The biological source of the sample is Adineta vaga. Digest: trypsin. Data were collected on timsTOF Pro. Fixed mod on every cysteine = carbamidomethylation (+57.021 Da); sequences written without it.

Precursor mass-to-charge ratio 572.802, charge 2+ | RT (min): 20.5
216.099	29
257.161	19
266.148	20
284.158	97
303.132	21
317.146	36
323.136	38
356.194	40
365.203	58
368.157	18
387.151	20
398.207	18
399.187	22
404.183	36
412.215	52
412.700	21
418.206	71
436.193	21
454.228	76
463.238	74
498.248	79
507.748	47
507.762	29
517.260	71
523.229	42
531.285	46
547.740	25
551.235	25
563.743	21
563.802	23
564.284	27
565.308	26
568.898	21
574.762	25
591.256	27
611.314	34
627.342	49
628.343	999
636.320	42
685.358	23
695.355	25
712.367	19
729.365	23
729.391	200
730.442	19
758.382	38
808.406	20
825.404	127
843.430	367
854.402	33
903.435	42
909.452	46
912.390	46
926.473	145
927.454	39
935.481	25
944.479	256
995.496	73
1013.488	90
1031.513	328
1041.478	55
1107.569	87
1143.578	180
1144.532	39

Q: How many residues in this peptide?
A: A total of 10 residues.

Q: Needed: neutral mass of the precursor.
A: Applying (m/z − 1.00728) × 2 yields 1143.589 Da.

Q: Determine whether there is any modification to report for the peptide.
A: Modifications to report: none.

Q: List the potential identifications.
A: {"ISTNTPIENR": "secure"}

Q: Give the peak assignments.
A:
  216.099 TN internal
  284.158 b3-H2O
  303.132 STN internal
  317.146 TNT internal
  356.194 y6-H2O²⁺
  365.203 y6²⁺
  398.207 b4-H2O
  399.187 b4-NH3
  418.206 y3
  454.228 PIEN internal
  507.748 y9-NH3²⁺
  517.260 b5
  531.285 y4
  563.802 parent-H2O²⁺
  564.284 parent-NH3²⁺
  611.314 y5-NH3
  628.343 y5
  712.367 y6-NH3
  729.391 y6
  843.430 y7
  926.473 y8-H2O
  927.454 y8-NH3
  944.479 y8
  1013.488 y9-H2O
  1031.513 y9

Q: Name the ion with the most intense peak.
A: m/z 628.343 is assigned as y5, that is, the last 5 residues (PIENR), charge 1+.

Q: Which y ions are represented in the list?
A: y3, y4, y5, y6, y7, y8 and y9.

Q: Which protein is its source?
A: Mitotic checkpoint protein BUB3 (EDS130_LOCUS10837, A0A814B822, Adineta ricciae), residues 165 to 174 (not unique: other genes encoding it, 1).